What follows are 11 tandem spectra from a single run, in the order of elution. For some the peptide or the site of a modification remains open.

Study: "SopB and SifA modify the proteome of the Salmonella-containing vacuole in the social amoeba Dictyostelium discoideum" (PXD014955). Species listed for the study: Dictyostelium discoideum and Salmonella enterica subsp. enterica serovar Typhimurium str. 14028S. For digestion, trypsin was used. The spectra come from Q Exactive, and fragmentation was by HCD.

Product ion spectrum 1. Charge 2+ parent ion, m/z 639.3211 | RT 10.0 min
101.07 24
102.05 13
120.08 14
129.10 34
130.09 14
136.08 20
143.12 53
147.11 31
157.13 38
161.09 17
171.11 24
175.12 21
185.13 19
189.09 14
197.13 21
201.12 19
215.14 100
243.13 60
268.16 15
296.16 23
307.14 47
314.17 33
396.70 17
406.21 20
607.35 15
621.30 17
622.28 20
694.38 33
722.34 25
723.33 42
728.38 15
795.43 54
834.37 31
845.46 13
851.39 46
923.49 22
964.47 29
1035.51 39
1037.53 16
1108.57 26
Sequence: ELALQTSQ(+0.98)VC(+57.02)K 95%
Mods: deamidation on Q8 and carbamidomethylation on C10 | Monoisotopic mass: 1276.6333 Da | Species: Dictyostelium discoideum | Order not shown by the fragments: E1-L2, S7-Q8
Assignments:
immonium Q: 101.07
a1: 102.05
y1-H2O: 129.10
y1-NH3: 130.09
y1: 147.11
internal LA-CO: 157.13
internal TS-CO: 161.09
internal LA: 185.13
internal TS: 189.09
a2: 215.14
b2: 243.13
b3-H2O: 296.16
y2: 307.14
b3: 314.17
y3: 406.21
y5: 622.28
y6: 723.33
y7-NH3: 834.37
y7: 851.39
y8: 964.47
y9: 1035.51

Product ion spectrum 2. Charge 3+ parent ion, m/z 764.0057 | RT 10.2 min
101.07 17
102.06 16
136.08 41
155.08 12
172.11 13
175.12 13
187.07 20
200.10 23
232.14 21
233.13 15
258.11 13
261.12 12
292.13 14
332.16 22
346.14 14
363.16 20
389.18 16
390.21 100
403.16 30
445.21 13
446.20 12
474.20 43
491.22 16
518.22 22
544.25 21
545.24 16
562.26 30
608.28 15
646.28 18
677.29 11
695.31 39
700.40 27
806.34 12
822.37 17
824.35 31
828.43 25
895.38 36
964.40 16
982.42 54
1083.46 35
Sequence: QAYGAAPYAGEQTSAESW(+31.99)GTGR 90%
Mods: dioxidation on W18 | Monoisotopic mass: 2288.9934 Da | Species: Dictyostelium discoideum | Order not shown by the fragments: Q1-A2, G4-A5, P7-Y8, A9-Q12, G19-T20
Assignments:
a1: 101.07
immonium E: 102.06
immonium Y: 136.08
a2: 172.11
y1: 175.12
internal GE: 187.07
b2: 200.10
y2: 232.14
internal PY-CO: 233.13
internal EQ: 258.11
internal PY: 261.12
internal AYG: 292.13
internal APY: 332.16
b3-NH3: 346.14
b3: 363.16
internal PYAG: 389.18
y4: 390.21
b4-NH3: 403.16
b5-NH3: 474.20
b5: 491.22
internal PYAGE: 518.22
b6-H2O: 544.25
b6-NH3: 545.24
b6: 562.26
y5: 608.28
internal PYAGEQ: 646.28
y6-H2O: 677.29
y6: 695.31
y7-H2O: 806.34
b8: 822.37
y7: 824.35
y8: 895.38
y9-H2O: 964.40
y9: 982.42
y10: 1083.46

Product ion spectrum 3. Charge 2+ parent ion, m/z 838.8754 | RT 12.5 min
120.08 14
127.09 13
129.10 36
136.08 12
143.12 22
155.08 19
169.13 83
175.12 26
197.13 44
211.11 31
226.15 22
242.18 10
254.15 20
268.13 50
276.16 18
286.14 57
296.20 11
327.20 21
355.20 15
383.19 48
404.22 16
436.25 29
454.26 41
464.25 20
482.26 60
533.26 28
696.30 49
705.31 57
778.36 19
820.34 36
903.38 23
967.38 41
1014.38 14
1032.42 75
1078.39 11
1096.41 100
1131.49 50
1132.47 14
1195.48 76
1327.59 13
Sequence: (+27.99)-VTGPVVEM(+15.99)DGDEQTR 90%
Mods: formylation on the N-terminus and oxidation on M8 | Monoisotopic mass: 1675.7359 Da | Species: Dictyostelium discoideum | Order not shown by the fragments: V1-G3, G10-D11
Assignments:
internal GP-CO: 127.09
internal GP: 155.08
internal PV-CO: 169.13
y1: 175.12
internal PV: 197.13
b2-H2O: 211.11
internal GPV: 254.15
b3-H2O: 268.13
y2: 276.16
b3: 286.14
internal PVV: 296.20
a4: 355.20
b4: 383.19
y3: 404.22
a5: 454.26
b5-H2O: 464.25
b5: 482.26
y4: 533.26
y12 2+: 696.30
y6: 705.31
y7: 820.34
y8-CH4SO: 903.38
y8: 967.38
y9-CH4SO: 1032.42
y9-H2O: 1078.39
y9: 1096.41
y10-CH4SO: 1131.49
y10: 1195.48

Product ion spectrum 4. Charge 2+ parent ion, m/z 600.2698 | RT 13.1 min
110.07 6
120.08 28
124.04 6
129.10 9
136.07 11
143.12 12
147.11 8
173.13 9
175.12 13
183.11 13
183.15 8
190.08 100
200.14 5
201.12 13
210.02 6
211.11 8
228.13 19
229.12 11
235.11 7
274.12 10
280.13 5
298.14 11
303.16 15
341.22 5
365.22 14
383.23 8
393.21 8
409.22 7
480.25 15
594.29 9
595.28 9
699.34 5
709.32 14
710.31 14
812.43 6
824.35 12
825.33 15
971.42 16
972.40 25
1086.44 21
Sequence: INFDDN(+0.98)ASFR 90%
Mods: deamidation on N6 | Monoisotopic mass: 1198.5255 Da | Species: Dictyostelium discoideum | Order not shown by the fragments: S8-F9
Assignments:
immonium F: 120.08
y1: 175.12
a2: 200.14
b2-NH3: 211.11
b2: 228.13
y3: 409.22
y4: 480.25
y5: 595.28
y6: 710.31
y7: 825.33
y8: 972.40
y9: 1086.44

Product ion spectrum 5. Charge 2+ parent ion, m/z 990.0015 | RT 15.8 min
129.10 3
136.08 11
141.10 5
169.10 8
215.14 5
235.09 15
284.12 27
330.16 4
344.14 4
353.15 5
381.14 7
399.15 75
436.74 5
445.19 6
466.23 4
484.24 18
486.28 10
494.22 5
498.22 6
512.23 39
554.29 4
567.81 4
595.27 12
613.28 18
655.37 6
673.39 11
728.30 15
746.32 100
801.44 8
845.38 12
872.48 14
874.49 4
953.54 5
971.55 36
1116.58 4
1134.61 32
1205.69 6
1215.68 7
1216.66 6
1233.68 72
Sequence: KGSITSVQAVYVPADDLTD 90%
Mods: none | Monoisotopic mass: 1977.9895 Da | Species: Dictyostelium discoideum | Order not shown by the fragments: K1-V7, P13-L17, T18-D19
Assignments:
immonium Y: 136.08
b2-NH3: 169.10
internal IT: 215.14
y2: 235.09
internal PAD: 284.12
y3-H2O: 330.16
internal DDL: 344.14
internal PADD: 399.15
b9 2+: 436.74
y4-H2O: 445.19
b10 2+: 486.28
internal PADDL: 512.23
b11 2+: 567.81
internal PADDLT: 613.28
b7-H2O: 655.37
b7: 673.39
y7-H2O: 728.30
y7: 746.32
b8: 801.44
y8: 845.38
b9: 872.48
b10-H2O: 953.54
b10: 971.55
b11: 1134.61
b12-H2O: 1215.68
b12-NH3: 1216.66
b12: 1233.68

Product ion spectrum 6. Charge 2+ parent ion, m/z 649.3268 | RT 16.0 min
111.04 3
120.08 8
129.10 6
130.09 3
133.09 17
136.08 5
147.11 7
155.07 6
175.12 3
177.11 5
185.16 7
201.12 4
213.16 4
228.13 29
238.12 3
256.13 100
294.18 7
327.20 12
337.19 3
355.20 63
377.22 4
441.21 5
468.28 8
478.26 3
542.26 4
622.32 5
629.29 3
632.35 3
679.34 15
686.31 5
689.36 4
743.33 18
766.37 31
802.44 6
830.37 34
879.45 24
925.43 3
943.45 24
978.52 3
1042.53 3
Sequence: (+27.99)-NIVLSGGSTM(+15.99)FK 85%
Mods: formylation on the N-terminus and oxidation on M10 | Monoisotopic mass: 1296.6384 Da | Species: Dictyostelium discoideum | Order not shown by the fragments: N1-I2
Assignments:
immonium F: 120.08
y1-H2O: 129.10
y1-NH3: 130.09
y1: 147.11
internal IV-CO: 185.16
internal LS: 201.12
internal IV: 213.16
a2: 228.13
b2-H2O: 238.12
b2: 256.13
y2: 294.18
a3: 327.20
b3-H2O: 337.19
b3: 355.20
y3-CH4SO: 377.22
y3: 441.21
b4: 468.28
y4-CH4SO: 478.26
y4: 542.26
y6-CH4SO: 622.32
y5: 629.29
y7-CH4SO: 679.34
y6: 686.31
y7: 743.33
y8-CH4SO: 766.37
y8: 830.37
y9-CH4SO: 879.45
y9-H2O: 925.43
y9: 943.45
y10-CH4SO: 978.52
y10: 1042.53

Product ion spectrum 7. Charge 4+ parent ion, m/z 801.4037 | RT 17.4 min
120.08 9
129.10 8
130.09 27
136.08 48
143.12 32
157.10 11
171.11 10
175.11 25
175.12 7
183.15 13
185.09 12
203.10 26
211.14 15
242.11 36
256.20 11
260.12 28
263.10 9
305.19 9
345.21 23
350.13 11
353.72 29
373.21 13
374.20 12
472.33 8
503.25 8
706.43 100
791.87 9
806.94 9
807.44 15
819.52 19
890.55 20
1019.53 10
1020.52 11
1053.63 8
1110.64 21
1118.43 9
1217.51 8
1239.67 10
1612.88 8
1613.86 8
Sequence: TTGIVM(+15.99)DSGDGVSHTVPIYEGYSLPHAILR isolated at M+1 90%
Mods: oxidation on M6 | Monoisotopic mass: 3200.5812 Da | Species: Dictyostelium discoideum | Order not shown by the fragments: V5-S23, A27-L29
Assignments:
internal GV-CO: 129.10
immonium Y: 136.08
internal GI-CO: 143.12
internal GV: 157.10
internal GI: 171.11
a2: 175.11
y1: 175.12
internal PI-CO: 183.15
b2-H2O: 185.09
b2: 203.10
internal PI: 211.14
b3-H2O: 242.11
b3: 260.12
y5 2+: 305.19
a4: 345.21
internal YEG: 350.13
y6 2+: 353.72
b4: 373.21
internal PIY: 374.20
y4: 472.33
internal PIYE: 503.25
y6: 706.43
y7: 819.52

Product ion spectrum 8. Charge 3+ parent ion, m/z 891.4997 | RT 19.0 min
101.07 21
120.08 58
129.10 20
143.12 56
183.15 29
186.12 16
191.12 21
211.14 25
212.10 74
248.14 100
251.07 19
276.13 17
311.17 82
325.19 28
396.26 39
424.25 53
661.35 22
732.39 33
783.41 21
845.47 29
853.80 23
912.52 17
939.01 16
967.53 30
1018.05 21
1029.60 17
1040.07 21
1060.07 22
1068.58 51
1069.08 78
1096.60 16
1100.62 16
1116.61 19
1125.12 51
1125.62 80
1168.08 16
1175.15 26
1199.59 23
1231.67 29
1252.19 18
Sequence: LPNVLTTPIRPDLVNFVH(+57.02)TNLNK 35%
Assignments:
immonium F: 120.08
y1-H2O: 129.10
a2: 183.15
b2: 211.14
internal PNV: 311.17
b3: 325.19
a4: 396.26
b4: 424.25
y6: 783.41
y22 3+: 853.80
y16 2+: 967.53
y17 2+: 1018.05
y18-NH3 2+: 1060.07
y18 2+: 1068.58
y18 2+ iso1: 1069.08
y19-NH3 2+: 1116.61
y19 2+: 1125.12
y19 2+ iso1: 1125.62
y21 2+: 1231.67

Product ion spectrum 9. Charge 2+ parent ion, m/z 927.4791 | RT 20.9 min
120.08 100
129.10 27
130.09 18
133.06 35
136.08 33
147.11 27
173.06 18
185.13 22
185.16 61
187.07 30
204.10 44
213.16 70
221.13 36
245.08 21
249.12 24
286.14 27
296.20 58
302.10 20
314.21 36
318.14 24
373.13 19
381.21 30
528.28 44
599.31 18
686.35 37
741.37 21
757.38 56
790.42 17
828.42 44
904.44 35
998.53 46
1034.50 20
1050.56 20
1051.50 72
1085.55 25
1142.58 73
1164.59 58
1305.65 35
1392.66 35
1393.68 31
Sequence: VLTFSYGSGLAASAFSFK isolated at M+1 99%
Mods: none | Monoisotopic mass: 1851.9407 Da | Species: Dictyostelium discoideum | Order not shown by the fragments: V1-L2, G9-L10, S16-F17
Assignments:
immonium F: 120.08
y1-H2O: 129.10
y1-NH3: 130.09
immonium Y: 136.08
y1: 147.11
internal LA: 185.13
a2: 185.16
b2: 213.16
internal TF-CO: 221.13
internal TF: 249.12
b3-H2O: 296.20
b3: 314.21
y3: 381.21
y4: 528.28
y5: 599.31
y6: 686.35
y7: 757.38
y8: 828.42
y10: 998.53
y11: 1085.55
y12: 1142.58
y13: 1305.65
y14: 1392.66

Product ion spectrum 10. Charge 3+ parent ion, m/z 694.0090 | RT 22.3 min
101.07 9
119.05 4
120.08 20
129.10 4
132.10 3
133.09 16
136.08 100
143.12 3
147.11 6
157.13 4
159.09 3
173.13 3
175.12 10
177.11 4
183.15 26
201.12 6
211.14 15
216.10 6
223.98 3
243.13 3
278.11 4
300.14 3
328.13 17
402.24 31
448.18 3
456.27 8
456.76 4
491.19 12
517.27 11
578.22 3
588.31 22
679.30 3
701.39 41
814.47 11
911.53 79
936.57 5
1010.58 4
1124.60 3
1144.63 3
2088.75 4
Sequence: C(+39.99)ALYSSQYNVPIIADGGIR 70%
Assignments:
immonium Q: 101.07
immonium Y: 136.08
y1: 175.12
internal PI-CO: 183.15
internal PI: 211.14
internal SQ: 216.10
internal YN: 278.11
a3: 300.14
b3: 328.13
y4: 402.24
y9 2+: 456.27
b4: 491.19
y5: 517.27
b5: 578.22
y6: 588.31
y7: 701.39
y8: 814.47
y9: 911.53

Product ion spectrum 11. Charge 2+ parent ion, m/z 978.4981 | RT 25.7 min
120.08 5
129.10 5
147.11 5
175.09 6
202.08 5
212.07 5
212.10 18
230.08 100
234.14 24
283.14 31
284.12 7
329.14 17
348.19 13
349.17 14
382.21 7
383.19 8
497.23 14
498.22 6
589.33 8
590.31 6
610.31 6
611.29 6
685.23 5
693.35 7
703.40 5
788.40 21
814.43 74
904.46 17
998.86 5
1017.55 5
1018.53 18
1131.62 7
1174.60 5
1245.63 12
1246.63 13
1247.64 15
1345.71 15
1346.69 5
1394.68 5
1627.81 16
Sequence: DNVPNAVDILSDILQN(+0.98)SK 50% / DNVPNAVDILSDILQ(+0.98)NSK 40%
The peaks do not settle the modification site.
Species: Dictyostelium discoideum
Assignments, taking the likeliest candidate:
y1-H2O: 129.10
y1: 147.11
a2: 202.08
b2-H2O: 212.07
internal PN: 212.10
b2: 230.08
y2: 234.14
internal PNA: 283.14
b3: 329.14
y3: 349.17
internal VPNA: 382.21
internal PNAVD: 497.23
y5: 590.31
b6: 611.29
y6: 703.40
y15 2+: 814.43
y9: 1018.53
y10: 1131.62
y11: 1246.63
y11 iso1: 1247.64
y12: 1345.71